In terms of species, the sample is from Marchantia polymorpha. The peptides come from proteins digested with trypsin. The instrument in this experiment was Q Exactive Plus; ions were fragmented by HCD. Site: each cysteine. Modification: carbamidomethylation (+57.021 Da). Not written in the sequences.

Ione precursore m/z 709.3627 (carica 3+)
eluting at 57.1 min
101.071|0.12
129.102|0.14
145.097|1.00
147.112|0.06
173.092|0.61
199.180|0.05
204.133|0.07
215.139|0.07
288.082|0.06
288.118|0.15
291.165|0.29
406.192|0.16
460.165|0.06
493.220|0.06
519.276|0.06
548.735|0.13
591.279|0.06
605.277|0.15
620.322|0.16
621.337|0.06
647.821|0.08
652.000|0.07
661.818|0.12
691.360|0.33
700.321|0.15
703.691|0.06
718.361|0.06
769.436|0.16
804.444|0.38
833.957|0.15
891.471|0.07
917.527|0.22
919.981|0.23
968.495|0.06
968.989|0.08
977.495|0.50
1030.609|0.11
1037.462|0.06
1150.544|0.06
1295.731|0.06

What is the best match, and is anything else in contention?
TADGDEGGKHQLIIATIDSGK
Match confidence: 0.99

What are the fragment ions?
imm(Q): 101.071
y1-18: 129.102
a2: 145.097
y1: 147.112
b2: 173.092
y2: 204.133
internal TI: 215.139
internal DGD: 288.082
b3: 288.118
y3: 291.165
y4: 406.192
b5: 460.165
y5: 519.276
b11(2+): 548.735
b12(2+): 605.277
y6: 620.322
y19(3+): 652.000
b13(2+): 661.818
y7: 691.360
p-17(3+): 703.691
b14(2+): 718.361
y15(2+): 769.436
y8: 804.444
y16(2+): 833.957
y17(2+): 891.471
y9: 917.527
y18(2+): 919.981
y19-18(2+): 968.495
y19-17(2+): 968.989
y19(2+): 977.495
y10: 1030.609
y12: 1295.731